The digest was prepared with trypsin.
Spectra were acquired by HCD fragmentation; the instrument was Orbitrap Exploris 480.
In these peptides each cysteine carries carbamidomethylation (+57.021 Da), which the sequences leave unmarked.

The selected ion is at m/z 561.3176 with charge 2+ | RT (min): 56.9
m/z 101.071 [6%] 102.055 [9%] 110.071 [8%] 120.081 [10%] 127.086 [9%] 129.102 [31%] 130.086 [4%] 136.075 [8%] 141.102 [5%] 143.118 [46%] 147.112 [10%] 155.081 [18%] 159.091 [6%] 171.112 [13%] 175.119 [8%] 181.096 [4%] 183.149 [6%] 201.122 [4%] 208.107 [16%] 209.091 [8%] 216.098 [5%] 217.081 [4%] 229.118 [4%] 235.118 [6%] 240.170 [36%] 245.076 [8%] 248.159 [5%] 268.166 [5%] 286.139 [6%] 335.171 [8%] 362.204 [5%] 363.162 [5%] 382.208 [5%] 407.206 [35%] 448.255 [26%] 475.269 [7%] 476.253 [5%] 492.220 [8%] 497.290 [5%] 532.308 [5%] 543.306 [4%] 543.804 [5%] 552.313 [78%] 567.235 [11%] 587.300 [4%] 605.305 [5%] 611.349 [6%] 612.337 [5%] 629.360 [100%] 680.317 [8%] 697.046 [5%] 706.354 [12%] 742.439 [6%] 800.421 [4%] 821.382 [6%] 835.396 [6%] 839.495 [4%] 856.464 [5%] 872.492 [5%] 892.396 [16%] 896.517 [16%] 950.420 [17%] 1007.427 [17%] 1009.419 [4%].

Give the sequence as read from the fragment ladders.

The uncharged mass of the precursor at m/z 561.3176 (2+) is 1120.621 Da.

y-ion series, C-terminus onward, starting at 19.018 (water plus a proton):
y1 147.112: +128.094 = K
y2 248.159: +101.047 = T
y3 362.204: +114.045 = N
y5 532.308: +170.104 = a gap, perhaps A + V, or G + L/I
y6 629.360: +97.052 = P
y7 742.439: +113.079 = L/I
y8 839.495: +97.056 = P
y9 896.517: +57.022 = G
What remains between the final y ion and the whole peptide (MH+)? 225.11 = a gap, perhaps P + Q

Reading, N- to C-terminus: <gap 225.11>GPLP<gap 170.104>NTK (unresolved stretches are given as masses). L is written for L/I.

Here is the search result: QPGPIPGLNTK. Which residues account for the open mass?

225.11 Da is QP, whose residues add up to 225.111.
170.104 Da is GL, whose residues add up to 170.106.
Calculated mass 1120.624 Da; observed 1120.621 Da.

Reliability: very high, 99%
Marked peaks:
- 147.11: y1
- 248.16: y2
- 362.20: y3
- 532.31: y5
- 629.36: y6
- 742.44: y7
- 839.50: y8
- 896.52: y9
- 497.29: y10++
- 129.10: y1-H2O
- 130.09: y1-NH3
- 611.35: y6-H2O
- 612.34: y6-NH3
- 208.11: b2-H2O
- 209.09: b2-NH3
- 363.16: b4-NH3
- 475.27: b5-H2O
- 476.25: b5-NH3
- 856.46: b9-H2O
- 101.07: a1
- 552.31: precursor-H2O++
- 268.17: int(GPI)
- 382.21: int(PGLN)